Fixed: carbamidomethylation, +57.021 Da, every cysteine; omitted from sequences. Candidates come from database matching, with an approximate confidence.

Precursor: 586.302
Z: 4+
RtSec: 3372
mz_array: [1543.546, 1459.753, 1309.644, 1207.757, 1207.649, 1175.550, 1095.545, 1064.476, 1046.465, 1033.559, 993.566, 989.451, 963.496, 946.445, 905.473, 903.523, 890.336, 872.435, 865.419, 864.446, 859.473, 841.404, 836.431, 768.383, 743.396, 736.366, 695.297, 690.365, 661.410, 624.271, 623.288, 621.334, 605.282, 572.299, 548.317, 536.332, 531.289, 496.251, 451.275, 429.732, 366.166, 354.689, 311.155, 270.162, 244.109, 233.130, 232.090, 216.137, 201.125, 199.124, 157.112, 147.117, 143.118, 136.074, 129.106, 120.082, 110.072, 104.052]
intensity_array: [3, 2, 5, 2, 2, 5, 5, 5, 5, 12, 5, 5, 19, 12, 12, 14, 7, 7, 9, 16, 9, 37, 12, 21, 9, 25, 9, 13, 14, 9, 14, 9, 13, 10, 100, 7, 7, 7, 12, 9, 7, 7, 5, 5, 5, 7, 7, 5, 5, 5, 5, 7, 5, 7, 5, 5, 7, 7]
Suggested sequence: WAHLDIAGVMTNKDEIPYLR
Estimated probability: 99%
Modifications: none
Monoisotopic mass: 2341.1889 Da
Labelled peaks: 451.275 = y(3), 548.317 = y(4), 661.410 = y(5), 905.473 = y(7), 1033.559 = y(8), 690.365 = y(11)++, 768.383 = y(13)++, 623.288 = b(5), 736.366 = b(6), 864.446 = b(8), 963.496 = b(9), 1309.644 = b(12), 841.404 = b(15)++, 531.289 = y(4)-NH3, 605.282 = b(5)-H2O, 104.052 = Imm-M, 110.072 = Imm-H, 136.074 = Imm-Y

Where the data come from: Protein digestion was performed with trypsin.